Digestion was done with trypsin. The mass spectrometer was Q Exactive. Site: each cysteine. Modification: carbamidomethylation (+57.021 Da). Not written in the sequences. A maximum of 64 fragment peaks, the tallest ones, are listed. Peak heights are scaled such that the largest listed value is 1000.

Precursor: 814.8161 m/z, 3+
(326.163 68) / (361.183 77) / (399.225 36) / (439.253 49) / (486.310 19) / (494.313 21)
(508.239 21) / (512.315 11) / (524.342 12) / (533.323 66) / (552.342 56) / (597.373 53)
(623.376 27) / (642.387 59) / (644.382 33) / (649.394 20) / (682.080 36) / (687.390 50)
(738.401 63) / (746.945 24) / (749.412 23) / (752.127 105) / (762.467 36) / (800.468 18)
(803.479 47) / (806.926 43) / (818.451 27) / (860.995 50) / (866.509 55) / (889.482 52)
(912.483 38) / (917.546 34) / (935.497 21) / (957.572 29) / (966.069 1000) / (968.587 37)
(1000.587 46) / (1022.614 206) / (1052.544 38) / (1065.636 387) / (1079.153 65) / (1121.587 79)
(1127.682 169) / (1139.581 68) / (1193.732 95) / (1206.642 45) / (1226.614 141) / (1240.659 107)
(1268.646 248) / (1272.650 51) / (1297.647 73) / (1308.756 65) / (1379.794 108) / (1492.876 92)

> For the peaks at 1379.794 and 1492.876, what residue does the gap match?
Here the gap is 113.082, a match for leucine or isoleucine (L/I) with its residue mass of 113.084.

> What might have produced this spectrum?
STPLLPLDILADKPPTKPLDVAK
Confidence in the match: very high, 99%

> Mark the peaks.
y6 = 642.387, y9 = 968.587, y10 = 1065.636, y10++ = 533.323, y11 = 1193.732, y11++ = 597.373, y12 = 1308.756, y13 = 1379.794, y14 = 1492.876, y14++ = 746.945, y15++ = 803.479, y16++ = 860.995, y17++ = 917.546, y18++ = 966.069, y19++ = 1022.614, y20++ = 1079.153, y21++ = 1127.682, y21+++ = 752.127, b4 = 399.225, b5 = 512.315, y18-NH3++ = 957.572, int PLDIL = 552.342, int PLDILA = 623.376, int PLLPLD = 649.394